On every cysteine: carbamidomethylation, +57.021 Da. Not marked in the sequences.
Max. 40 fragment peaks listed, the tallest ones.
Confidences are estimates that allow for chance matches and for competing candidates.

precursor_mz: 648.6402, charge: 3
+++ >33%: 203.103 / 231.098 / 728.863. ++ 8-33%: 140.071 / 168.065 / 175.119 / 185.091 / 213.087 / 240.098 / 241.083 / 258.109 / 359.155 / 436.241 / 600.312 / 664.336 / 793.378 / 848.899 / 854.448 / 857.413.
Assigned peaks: y1 at 175.119 | a2 at 203.103 | b2-H2O at 213.087 | b2 at 231.098 | int EQ-H2O at 240.098 | int EQ at 258.109 | b3 at 359.155 | y8++ at 436.241 | y11++ at 600.312 | y12++ at 664.336 | y13++ at 728.863 | y14++ at 793.378 | y15-NH3++ at 848.899 | y8-NH3 at 854.448 | y15++ at 857.413
Candidate: TEQEEQAEQPTSSAPRR
Confidence: 0.90
Runners-up: none found
Mods: none; Chemical formula: C77H126N26O33; Error: +0.4 ppm; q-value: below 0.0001; From protein: Response regulator (NMQ05_09030, A0ACD4BCA7); Protein positions: 2-18

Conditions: Species: Microbacterium sp. Recorded for this sample: strain: Viu2A. Enzymatic digestion was performed using trypsin. Instrument | Q Exactive HF.